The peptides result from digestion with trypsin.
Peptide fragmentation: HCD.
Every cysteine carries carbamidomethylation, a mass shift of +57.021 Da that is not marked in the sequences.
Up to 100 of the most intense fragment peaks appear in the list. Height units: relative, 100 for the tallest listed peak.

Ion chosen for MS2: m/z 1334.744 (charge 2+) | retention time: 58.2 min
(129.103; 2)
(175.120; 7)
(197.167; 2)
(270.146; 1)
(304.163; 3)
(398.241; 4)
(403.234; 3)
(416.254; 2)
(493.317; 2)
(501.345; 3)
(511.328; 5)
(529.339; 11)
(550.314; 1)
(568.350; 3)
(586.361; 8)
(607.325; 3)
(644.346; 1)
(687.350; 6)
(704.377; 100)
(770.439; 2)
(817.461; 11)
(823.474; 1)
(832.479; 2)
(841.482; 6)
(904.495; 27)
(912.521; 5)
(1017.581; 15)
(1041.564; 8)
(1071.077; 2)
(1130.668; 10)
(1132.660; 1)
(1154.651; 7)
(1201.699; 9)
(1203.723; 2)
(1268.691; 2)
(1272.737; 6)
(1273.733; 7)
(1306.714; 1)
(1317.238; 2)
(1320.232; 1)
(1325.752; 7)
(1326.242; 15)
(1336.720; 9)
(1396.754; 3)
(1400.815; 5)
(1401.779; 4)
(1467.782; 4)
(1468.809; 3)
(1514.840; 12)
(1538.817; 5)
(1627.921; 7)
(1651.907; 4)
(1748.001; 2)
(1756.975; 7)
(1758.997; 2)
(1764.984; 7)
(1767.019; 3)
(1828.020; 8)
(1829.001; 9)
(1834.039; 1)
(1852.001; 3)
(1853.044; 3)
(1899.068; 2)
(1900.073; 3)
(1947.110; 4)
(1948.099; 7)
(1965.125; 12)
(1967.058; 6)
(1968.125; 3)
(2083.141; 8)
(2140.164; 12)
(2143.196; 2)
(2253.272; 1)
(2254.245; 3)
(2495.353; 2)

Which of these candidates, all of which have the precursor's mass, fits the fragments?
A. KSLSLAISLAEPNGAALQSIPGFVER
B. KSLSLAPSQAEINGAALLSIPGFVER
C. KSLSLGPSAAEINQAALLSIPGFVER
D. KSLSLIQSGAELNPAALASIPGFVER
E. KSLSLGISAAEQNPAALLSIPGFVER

The answer is C, KSLSLGPSAAEINQAALLSIPGFVER.

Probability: 0.99
Peak identities: 175.120 y1 | 304.163 y2 | 398.241 b4-H2O | 403.234 y3 | 416.254 b4 | 501.345 a5 | 511.328 b5-H2O | 529.339 b5 | 568.350 b6-H2O | 586.361 b6 | 607.325 y5 | 687.350 y6-NH3 | 704.377 y6 | 770.439 b8 | 817.461 y7 | 823.474 b9-H2O | 841.482 b9 | 904.495 y8 | 912.521 b10 | 1017.581 y9 | 1041.564 b11 | 1130.668 y10 | 1154.651 b12 | 1201.699 y11 | 1268.691 b13 | 1272.737 y12 | 1273.733 y12 isotope | 1325.752 prec-H2O++ | 1326.242 prec-NH3++ | 1396.754 b14 | 1400.815 y13 | 1467.782 b15 | 1514.840 y14 | 1538.817 b16 | 1627.921 y15 | 1651.907 b17 | 1756.975 y16 | 1764.984 b18 | 1828.020 y17 | 1834.039 b19-H2O | 1899.068 y18 | 1900.073 y18 isotope | 1947.110 b20-H2O | 1948.099 b20-NH3 | 1965.125 b20 | 2083.141 y20 | 2140.164 y21